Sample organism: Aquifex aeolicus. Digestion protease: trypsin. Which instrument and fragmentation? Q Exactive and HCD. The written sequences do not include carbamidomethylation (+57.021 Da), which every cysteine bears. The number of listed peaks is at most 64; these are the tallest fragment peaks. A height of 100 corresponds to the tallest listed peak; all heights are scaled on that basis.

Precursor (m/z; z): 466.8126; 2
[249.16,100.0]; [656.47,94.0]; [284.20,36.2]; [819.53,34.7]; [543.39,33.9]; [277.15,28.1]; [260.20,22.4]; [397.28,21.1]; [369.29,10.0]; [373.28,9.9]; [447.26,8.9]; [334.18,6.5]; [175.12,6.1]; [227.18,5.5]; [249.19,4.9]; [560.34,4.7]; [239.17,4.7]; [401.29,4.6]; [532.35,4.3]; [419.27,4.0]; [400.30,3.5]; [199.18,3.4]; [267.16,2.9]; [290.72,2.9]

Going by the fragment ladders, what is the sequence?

The neutral mass calculated from the precursor m/z 466.8126 and charge 2+ is 931.611 Da.

y ladder (C-terminus first), start = water + proton (19.018):
y2 260.20: +241.18 = a gap that could be K + L/I
y3 373.28: +113.08 = L/I
y5 543.39: +170.11 = a gap that could be A + V, or G + L/I
y6 656.47: +113.08 = L/I
y7 819.53: +163.06 = Y
How far from the last y ion to MH+? 113.09 = L/I

b ladder from the N-terminus, baseline proton = 1.007:
b2 277.15: +276.14 = a gap that could be L/I + Y
b4 447.26: +170.11 = a gap that could be A + V, or G + L/I
b5 560.34: +113.08 = L/I
From the final b ion to the full peptide (MH+, water subtracted): 354.27 = unidentified residues

From b 447.26, y 543.39 and the neutral mass: 57.02 = G

Putting the steps together: LYLGLL[241.18]. This is not a full sequence. Any L could be I.

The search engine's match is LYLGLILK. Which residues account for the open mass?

LK weighs 241.179, for the gap of 241.18.
Total: 931.611 Da calculated, 931.611 Da from the precursor.

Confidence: 99%
Fragment annotation:
int LI-CO	199.18
int LI	227.18
a2	249.16
y2	260.20
b2	277.15
int LGL	284.20
int YLG	334.18
y3	373.28
int LGLI	397.28
a4	419.27
b4	447.26
y5	543.39
b5	560.34
y6	656.47
y7	819.53